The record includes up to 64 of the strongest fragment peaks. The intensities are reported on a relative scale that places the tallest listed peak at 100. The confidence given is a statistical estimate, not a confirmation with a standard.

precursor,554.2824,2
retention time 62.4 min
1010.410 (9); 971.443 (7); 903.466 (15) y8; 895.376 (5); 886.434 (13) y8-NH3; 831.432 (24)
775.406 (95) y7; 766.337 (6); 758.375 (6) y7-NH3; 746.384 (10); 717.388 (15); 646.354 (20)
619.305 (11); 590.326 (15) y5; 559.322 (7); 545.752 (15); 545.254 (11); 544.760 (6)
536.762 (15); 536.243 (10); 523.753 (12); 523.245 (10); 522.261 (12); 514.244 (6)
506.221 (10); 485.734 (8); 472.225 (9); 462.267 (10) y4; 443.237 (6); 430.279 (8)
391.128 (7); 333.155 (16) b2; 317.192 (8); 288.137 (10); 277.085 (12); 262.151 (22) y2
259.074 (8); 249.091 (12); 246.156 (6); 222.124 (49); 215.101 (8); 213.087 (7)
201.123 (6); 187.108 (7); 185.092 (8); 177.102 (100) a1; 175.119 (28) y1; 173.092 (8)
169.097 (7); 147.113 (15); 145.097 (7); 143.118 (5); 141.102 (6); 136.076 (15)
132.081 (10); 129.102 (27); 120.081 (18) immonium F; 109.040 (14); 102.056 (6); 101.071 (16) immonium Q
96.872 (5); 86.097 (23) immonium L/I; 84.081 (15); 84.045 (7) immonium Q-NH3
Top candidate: [Carbamidomethyl]-FQGQQSISR
Probability correct: 85%
Alternative assignments: none of these [15%]
Modifications: carbamidomethylation on the N-terminus
Monoisotopic mass: 1106.5469 Da
Precursor mass error: +3.0 ppm
Backbone bonds with an ion: 6 of 8
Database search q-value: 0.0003
Order taken from the database: G3-Q4, S6-I7

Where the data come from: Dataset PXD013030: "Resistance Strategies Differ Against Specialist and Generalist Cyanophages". The sample: organism: Synechococcus; treatment: cyanophage infection. Digestion enzyme: trypsin. Measured on Q Exactive (HCD).